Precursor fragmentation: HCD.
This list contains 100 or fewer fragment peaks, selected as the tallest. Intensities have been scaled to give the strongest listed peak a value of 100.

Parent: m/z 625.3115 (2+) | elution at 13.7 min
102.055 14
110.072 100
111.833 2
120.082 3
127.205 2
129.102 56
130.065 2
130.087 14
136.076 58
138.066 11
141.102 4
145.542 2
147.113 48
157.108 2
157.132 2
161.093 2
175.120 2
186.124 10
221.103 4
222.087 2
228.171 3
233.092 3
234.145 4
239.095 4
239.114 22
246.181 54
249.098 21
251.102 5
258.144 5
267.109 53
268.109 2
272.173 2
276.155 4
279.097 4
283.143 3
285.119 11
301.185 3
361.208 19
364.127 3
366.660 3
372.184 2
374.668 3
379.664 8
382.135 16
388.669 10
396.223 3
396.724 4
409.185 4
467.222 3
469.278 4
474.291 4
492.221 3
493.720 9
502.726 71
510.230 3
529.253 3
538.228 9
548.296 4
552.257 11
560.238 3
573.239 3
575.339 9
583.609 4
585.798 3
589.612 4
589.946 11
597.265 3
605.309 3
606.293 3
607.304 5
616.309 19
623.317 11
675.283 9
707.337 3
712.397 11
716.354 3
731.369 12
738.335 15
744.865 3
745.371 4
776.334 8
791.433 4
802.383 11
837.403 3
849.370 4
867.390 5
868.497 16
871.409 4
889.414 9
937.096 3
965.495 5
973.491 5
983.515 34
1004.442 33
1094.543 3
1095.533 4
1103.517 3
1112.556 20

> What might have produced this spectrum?
HEN(deam)GVHTIDVK [99%]

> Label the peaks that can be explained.
ion	m/z
imm(E)	102.06
imm(H)	110.07
y1-H2O	129.10
y1-NH3	130.09
y1	147.11
y2-H2O	228.17
a2	239.11
y2	246.18
b2-H2O	249.10
b2	267.11
y3	361.21
b3-H2O	364.13
b7-H2O++	379.66
b3	382.14
b7++	388.67
internal N(deam)GVH	409.19
internal HTID	467.22
y4	474.29
b9-H2O++	493.72
b9++	502.73
a5	510.23
b5	538.23
b10++	552.26
y5	575.34
p-H2O++	616.31
b6	675.28
y6	712.40
b7	776.33
y8	868.50
b8-H2O	871.41
b8	889.41
y9-H2O	965.50
y9	983.52
b9	1004.44
y10-H2O	1094.54
y10-NH3	1095.53
b10	1103.52
y10	1112.56

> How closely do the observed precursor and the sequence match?
Referenced to the computed m/z of 625.3122, the error is -1.1 ppm.